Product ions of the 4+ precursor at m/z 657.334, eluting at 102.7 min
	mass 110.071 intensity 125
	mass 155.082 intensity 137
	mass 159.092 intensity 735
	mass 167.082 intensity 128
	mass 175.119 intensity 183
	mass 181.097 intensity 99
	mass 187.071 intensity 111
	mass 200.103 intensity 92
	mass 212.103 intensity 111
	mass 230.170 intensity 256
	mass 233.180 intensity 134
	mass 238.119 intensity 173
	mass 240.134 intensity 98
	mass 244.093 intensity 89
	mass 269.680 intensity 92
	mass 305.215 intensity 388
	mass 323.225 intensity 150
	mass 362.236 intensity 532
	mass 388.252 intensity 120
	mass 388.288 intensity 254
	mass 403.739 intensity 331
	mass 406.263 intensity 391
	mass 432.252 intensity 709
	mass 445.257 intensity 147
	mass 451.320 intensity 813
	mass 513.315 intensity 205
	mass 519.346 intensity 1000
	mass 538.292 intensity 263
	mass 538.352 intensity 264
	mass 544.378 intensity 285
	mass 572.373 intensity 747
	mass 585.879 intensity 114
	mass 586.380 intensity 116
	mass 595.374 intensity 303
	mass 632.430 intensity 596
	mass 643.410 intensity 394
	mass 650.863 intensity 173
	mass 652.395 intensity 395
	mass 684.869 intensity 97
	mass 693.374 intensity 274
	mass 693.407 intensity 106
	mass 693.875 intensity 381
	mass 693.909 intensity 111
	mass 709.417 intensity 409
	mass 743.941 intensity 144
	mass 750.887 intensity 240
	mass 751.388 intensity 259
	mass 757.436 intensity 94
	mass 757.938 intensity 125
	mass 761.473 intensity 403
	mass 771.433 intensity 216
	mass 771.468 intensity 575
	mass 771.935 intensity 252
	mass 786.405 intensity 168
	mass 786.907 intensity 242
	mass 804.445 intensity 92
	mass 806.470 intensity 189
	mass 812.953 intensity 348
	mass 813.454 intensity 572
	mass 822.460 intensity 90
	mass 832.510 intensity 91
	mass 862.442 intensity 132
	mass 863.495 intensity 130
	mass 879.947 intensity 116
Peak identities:
451.32	y1 +K[TMTpro]
538.35	y2 +S
269.68	y2(2+)
595.37	y3 +G
652.40	y4 +G
709.42	y5 +G
806.47	y6 +P
403.74	y6(2+)
406.26	b1 +[TMTpro]-T
519.35	b2 +L
632.43	b3 +L
761.47	b4 +E
832.51	b5 +A
445.26	y7-H3PO4(2+)
650.86	b9-H3PO4(2+)
771.43	b11-H3PO4(2+)
212.10	internal PGG
305.22	whole tag
771.94	b11-H3PO4(2+) isotope
Matches:
1. [TMTpro]-TLLEAENS[Phospho]RLQT[Phospho]PGGGSK[TMTpro] | 99%
Formula: C93[13C]14H184N26[15N]4O41P2
Calculated mass: 2625.3062 Da
Matched intensity: 38%
Bonds covered: 11 of 17
Protein: Nestin (NES, P48681)
Position in protein: 304-321
Taxon: Homo sapiens
Order not fixed by the main ion series: E6-T12

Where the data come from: Organism(s): Homo sapiens. Experimental condition: material: cortical organoids. The proteins had been digested by trypsin. Instrument: Orbitrap Fusion Lumos; fragmentation: HCD.